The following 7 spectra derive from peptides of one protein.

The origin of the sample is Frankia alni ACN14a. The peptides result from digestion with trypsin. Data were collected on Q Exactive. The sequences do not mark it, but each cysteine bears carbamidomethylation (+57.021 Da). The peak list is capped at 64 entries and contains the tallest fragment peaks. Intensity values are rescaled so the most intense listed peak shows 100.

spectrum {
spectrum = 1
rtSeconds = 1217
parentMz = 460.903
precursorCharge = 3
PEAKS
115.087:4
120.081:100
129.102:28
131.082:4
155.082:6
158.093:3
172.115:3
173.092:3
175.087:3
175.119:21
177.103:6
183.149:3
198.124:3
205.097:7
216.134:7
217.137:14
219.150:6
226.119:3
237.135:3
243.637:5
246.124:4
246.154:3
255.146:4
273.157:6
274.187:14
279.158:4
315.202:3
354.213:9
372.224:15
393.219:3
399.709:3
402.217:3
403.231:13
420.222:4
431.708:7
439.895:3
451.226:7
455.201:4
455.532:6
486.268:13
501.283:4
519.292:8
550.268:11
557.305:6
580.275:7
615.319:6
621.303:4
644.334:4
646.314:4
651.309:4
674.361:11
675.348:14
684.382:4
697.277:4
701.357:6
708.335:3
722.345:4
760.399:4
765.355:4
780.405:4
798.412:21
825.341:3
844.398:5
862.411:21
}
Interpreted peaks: F immonium = 120.08 | int(PG) = 155.08 | y1-NH3 = 158.09 | y1 = 175.12 | a2 = 177.10 | int(SK-H2O) = 198.12 | b2 = 205.10 | int(SK) = 216.13 | int(GSK-H2O) = 255.15 | int(GSK) = 273.16 | y2 = 274.19 | int(SKV) = 315.20 | int(GSKV) = 372.22 | y8-CH4SO²⁺ = 399.71 | b4-H2O = 402.22 | y3 = 403.23 | b4 = 420.22 | y8²⁺ = 431.71 | y4-CH4SO = 486.27 | b5-H2O = 501.28 | b5 = 519.29 | y4 = 550.27 | y5-CH4SO = 557.31 | y5 = 621.30 | y6-CH4SO = 644.33 | y7-CH4SO = 701.36 | y6 = 708.34 | b8 = 760.40 | y7 = 765.36 | y8-CH4SO = 798.41 | y8-H2O = 844.40 | y8 = 862.41
Top hit: FGSKVPGSAM(ox)EVR [near certain, 99%]

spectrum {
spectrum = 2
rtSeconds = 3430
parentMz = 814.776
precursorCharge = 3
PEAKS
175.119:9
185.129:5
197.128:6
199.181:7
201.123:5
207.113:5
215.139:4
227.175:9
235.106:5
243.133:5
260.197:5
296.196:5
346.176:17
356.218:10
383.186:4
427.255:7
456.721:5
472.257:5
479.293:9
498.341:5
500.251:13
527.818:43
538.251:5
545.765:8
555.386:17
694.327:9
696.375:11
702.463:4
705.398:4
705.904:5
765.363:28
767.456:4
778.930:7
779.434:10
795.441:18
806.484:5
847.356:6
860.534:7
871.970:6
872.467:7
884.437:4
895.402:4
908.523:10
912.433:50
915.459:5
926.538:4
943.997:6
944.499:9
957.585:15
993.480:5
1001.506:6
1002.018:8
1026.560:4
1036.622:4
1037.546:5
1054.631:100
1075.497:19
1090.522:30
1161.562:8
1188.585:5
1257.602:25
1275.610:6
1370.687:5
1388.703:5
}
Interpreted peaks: int(PV) = 197.13 | int(LS) = 201.12 | y2 = 260.20 | int(PVV) = 296.20 | b9²⁺ = 383.19 | b10²⁺ = 456.72 | y9²⁺ = 479.29 | int(PPSAF) = 500.25 | y10²⁺ = 527.82 | b11²⁺ = 538.25 | y5 = 555.39 | b8 = 694.33 | y6 = 702.46 | b9 = 765.36 | y8 = 860.53 | a10 = 884.44 | b10-NH3 = 895.40 | b10 = 912.43 | y9 = 957.59 | y10-H2O = 1036.62 | y10 = 1054.63 | b11 = 1075.50 | b12 = 1188.59 | b13-H2O = 1257.60 | b13 = 1275.61 | b14-H2O = 1370.69 | b14 = 1388.70
Top hit: SHGIGGNAAFYLSIPPSAFPVVLK [near certain, 99%]

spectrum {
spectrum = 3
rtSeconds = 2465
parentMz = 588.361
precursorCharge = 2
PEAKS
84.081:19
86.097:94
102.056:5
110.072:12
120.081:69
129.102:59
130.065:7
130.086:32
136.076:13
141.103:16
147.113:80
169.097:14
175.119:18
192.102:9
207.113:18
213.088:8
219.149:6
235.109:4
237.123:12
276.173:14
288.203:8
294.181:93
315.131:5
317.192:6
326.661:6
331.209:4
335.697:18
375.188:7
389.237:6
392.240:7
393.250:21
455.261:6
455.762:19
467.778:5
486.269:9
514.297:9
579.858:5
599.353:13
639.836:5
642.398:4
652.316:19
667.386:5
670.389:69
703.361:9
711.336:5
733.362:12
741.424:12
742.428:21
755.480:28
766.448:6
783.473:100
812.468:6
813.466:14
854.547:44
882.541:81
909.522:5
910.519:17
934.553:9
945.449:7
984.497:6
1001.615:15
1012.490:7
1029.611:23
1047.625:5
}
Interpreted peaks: K-NH3 immonium = 84.08 | L/I immonium = 86.10 | E immonium = 102.06 | F immonium = 120.08 | y1-H2O = 129.10 | y1-NH3 = 130.09 | y1 = 147.11 | y2-H2O = 276.17 | y2 = 294.18 | b6²⁺ = 335.70 | b7²⁺ = 392.24 | y3 = 393.25 | b4 = 486.27 | b5 = 599.35 | a6 = 642.40 | b6 = 670.39 | a7 = 755.48 | b7-NH3 = 766.45 | b7 = 783.47 | a8 = 854.55 | b8 = 882.54 | a9 = 1001.62 | b9 = 1029.61
Top hit: RVTEIAIVFK [near certain, 99%]
Apparently also in the isolation window: YTPAGGLPELR, charge 2, m/z 587.32; its peaks: y1 = 175.12 | y2 = 288.20 | y4 = 514.30 | y7 = 741.42 | y8 = 812.47 | y9 = 909.52

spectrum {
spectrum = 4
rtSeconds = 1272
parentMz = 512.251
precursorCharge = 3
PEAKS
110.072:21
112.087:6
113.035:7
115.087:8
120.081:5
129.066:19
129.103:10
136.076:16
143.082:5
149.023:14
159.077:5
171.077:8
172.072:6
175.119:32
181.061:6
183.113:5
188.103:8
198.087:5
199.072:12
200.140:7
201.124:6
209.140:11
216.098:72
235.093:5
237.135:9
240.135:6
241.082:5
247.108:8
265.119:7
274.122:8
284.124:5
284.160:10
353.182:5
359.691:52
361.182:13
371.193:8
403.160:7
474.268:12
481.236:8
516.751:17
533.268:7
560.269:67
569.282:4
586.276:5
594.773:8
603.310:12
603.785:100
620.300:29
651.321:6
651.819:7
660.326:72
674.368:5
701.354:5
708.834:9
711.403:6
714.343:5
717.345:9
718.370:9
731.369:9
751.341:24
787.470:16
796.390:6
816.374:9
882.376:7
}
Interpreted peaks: R-NH3 immonium = 112.09 | int(SA) = 159.08 | y1 = 175.12 | int(LS-H2O) = 183.11 | a2 = 188.10 | b2-H2O = 198.09 | b2-NH3 = 199.07 | int(LS) = 201.12 | b2 = 216.10 | y6²⁺ = 359.69 | y8²⁺ = 481.24 | y9²⁺ = 516.75 | y10²⁺ = 560.27 | y11-H2O²⁺ = 594.77 | y11²⁺ = 603.79 | y12-H2O²⁺ = 651.32 | y12-NH3²⁺ = 651.82 | y12²⁺ = 660.33 | y6-NH3 = 701.35 | y13-NH3²⁺ = 708.83 | y13²⁺ = 717.35 | y6 = 718.37 | y7-NH3 = 816.37
Top hit: TNLSSAQDSGGWRR [near certain, 99%]

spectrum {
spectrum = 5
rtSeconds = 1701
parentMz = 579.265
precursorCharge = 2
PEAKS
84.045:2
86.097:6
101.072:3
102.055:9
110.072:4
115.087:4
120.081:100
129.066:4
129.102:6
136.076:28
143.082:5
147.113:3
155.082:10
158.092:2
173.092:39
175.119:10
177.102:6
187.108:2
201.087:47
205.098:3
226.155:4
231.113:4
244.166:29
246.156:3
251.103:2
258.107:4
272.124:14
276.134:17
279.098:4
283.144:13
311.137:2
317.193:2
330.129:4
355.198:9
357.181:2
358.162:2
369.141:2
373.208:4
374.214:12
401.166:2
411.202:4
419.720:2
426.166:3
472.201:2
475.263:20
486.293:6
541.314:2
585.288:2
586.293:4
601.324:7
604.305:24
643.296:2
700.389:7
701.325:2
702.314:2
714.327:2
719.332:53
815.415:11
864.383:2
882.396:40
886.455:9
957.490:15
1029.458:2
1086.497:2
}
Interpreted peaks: E-H2O immonium = 84.05 | a2 = 101.07 | E immonium = 102.06 | int(AA-CO) = 115.09 | F immonium = 120.08 | b2 = 129.07 | Y immonium = 136.08 | int(AA) = 143.08 | y1-NH3 = 158.09 | y1 = 175.12 | int(GF-CO) = 177.10 | int(GF) = 205.10 | y2 = 246.16 | int(YD-CO) = 251.10 | b3 = 276.13 | int(YD) = 279.10 | int(FY-CO) = 283.14 | int(FY) = 311.14 | y3 = 317.19 | y4 = 374.21 | int(FYD) = 426.17 | y5 = 475.26 | y6-H2O = 586.29 | y6 = 604.31 | y7-H2O = 701.33 | y7 = 719.33 | y8-H2O = 864.38 | y8 = 882.40 | y9 = 1029.46
Top hit: AGFYDETGAAR [near certain, 99%]

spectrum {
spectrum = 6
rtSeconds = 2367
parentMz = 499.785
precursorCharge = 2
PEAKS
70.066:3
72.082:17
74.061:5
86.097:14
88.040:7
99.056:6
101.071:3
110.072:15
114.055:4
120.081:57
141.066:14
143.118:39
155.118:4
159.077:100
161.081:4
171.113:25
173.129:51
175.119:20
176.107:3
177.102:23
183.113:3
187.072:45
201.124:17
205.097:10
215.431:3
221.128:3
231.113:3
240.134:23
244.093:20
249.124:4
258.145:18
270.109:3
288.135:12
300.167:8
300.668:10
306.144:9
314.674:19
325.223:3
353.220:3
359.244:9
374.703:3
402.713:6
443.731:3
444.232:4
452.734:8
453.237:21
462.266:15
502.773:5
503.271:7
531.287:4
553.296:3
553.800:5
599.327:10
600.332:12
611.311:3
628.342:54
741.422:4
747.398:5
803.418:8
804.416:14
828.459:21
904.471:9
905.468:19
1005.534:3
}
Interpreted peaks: P immonium = 70.07 | V immonium = 72.08 | L/I immonium = 86.10 | D immonium = 88.04 | a2 = 143.12 | b2 = 171.11 | y1 = 175.12 | b3-H2O = 240.13 | b3 = 258.15 | int(PGD) = 270.11 | y6²⁺ = 314.67 | b4-H2O = 353.22 | y3 = 359.24 | y5 = 531.29 | y6-NH3 = 611.31 | y6 = 628.34 | y7 = 741.42 | y8 = 828.46
Top hit: AVSLPGDLAR [near certain, 99%]
Apparently also in the isolation window: DAGFTVTGFHSTVR, charge 3, m/z 498.92; its peaks: b2 = 187.07 | b3 = 244.09 | y4 = 462.27 | y5 = 599.33 | y7 = 803.42

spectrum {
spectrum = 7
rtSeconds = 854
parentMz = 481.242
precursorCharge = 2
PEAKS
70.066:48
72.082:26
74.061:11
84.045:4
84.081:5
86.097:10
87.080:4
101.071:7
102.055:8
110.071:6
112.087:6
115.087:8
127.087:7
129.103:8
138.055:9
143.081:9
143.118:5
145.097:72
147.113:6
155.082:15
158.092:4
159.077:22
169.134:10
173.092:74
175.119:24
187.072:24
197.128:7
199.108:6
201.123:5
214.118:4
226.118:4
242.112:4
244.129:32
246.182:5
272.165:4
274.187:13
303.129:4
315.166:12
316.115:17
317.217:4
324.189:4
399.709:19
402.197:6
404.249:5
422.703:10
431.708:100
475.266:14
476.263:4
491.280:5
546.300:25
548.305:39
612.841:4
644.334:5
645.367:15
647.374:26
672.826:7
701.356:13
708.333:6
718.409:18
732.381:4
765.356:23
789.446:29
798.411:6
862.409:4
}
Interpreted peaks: P immonium = 70.07 | V immonium = 72.08 | E-H2O immonium = 84.05 | E immonium = 102.06 | R-NH3 immonium = 112.09 | y1-NH3 = 158.09 | a2 = 169.13 | y1 = 175.12 | b2 = 197.13 | int(PGS) = 242.11 | y2 = 274.19 | y8-CH4SO²⁺ = 399.71 | y8-H2O²⁺ = 422.70 | y8²⁺ = 431.71 | y6-CH4SO = 644.33 | y7-CH4SO = 701.36 | y6 = 708.33 | y7 = 765.36 | y8-CH4SO = 798.41 | y8 = 862.41
Top hit: VPGSAM(ox)EVR [near certain, 99%]
Apparently also in the isolation window: TAAAVGSSAVK, charge 2, m/z 481.27; its peaks: y1 = 147.11 | b2 = 173.09 | b3 = 244.13 | y2 = 246.18 | b4 = 315.17 | y3 = 317.22 | y4 = 404.25 | y5 = 491.28 | y6 = 548.31 | y7 = 647.37 | y8 = 718.41 | y9 = 789.45

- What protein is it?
  Glucose-6-phosphate 1-dehydrogenase (zwf, Q0RH17).

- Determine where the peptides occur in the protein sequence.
  SHGIGGNAAFYLSIPPSAFPVVLK (127-150), TNLSSAQDSGGWRR (155-168), AGFYDETGAAR (249-259), AVSLPGDLAR (296-305), RVTEIAIVFK (368-377), FGSKVPGSAMEVR (411-423), VPGSAMEVR (415-423).

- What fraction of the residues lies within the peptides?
  They account for 82 of the protein's 510 residues (16%).